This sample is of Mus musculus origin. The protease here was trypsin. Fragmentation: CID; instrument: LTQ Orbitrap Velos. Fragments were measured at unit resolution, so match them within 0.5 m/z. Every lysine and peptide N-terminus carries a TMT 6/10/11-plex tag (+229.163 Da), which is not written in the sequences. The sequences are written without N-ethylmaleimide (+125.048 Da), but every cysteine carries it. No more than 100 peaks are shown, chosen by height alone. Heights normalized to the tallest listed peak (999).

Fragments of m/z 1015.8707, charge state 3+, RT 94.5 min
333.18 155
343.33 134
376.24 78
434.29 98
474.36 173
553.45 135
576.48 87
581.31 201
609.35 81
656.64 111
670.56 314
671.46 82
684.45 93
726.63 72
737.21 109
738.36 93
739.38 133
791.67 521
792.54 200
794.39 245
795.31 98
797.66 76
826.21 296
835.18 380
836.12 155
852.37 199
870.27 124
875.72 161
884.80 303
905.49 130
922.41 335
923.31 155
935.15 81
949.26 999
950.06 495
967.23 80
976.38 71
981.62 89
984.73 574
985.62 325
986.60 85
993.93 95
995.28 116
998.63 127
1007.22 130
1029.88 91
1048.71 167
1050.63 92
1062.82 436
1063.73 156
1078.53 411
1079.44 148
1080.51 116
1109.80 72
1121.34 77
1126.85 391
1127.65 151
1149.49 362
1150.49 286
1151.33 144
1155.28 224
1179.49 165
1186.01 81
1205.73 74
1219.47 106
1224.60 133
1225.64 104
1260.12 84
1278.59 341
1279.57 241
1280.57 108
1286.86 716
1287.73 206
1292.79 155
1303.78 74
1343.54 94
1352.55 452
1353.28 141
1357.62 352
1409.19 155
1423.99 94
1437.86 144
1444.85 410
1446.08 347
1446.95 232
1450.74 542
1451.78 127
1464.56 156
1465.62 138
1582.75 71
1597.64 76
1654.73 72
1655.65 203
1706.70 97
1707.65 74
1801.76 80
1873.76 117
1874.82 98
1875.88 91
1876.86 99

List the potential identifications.
LMPLLRQEELESVEAGVQGGAFEGTR
Estimated probability: 99%
Could also be: -

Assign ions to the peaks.
333.18 y3, 343.33 b1, 474.36 b2, 609.35 y5, 670.56 b9^2+, 684.45 b4, 737.21 y7, 791.67 b11^2+, 794.39 y8, 795.31 y8 13C, 835.18 b12^2+, 875.72 b13-18^2+, 884.80 b13^2+, 922.41 y9, 923.31 y9 13C, 949.26 b14^2+, 984.73 b15^2+, 1062.82 b17^2+, 1078.53 y11, 1079.44 y11 13C, 1126.85 b18^2+, 1149.49 y12, 1150.49 y12 13C, 1155.28 b19^2+, 1219.47 b21^2+, 1278.59 y13, 1279.57 y13 13C, 1286.86 y24^2+, 1292.79 b22^2+, 1352.55 y25^2+, 1357.62 b23^2+, 1464.56 y15, 1465.62 y15 13C, 1706.70 y17, 1707.65 y17 13C

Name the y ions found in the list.
y3, y5, y7, y8, y9, y11, y12, y13, y15, y17, y24 and y25.